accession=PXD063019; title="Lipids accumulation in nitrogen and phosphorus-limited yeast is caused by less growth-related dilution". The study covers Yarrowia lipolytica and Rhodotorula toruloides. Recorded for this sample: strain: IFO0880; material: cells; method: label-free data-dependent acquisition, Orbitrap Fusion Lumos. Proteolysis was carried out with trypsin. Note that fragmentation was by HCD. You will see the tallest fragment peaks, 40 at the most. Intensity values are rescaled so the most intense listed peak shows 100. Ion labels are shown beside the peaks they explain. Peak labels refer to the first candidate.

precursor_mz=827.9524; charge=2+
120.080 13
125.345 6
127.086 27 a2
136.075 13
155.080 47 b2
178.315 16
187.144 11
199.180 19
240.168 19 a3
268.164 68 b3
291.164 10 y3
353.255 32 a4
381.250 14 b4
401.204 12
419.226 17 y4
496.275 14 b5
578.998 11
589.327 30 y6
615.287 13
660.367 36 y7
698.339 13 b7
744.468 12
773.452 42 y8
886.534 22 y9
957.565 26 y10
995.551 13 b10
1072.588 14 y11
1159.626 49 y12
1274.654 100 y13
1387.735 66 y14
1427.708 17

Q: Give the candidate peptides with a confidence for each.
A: {"GPIIDSDALLAAVQSGK": 0.99}

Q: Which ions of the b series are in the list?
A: b2, b3, b4, b5, b7 and b10.

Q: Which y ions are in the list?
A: y3, y4, y6, y7, y8, y9, y10, y11, y12, y13 and y14.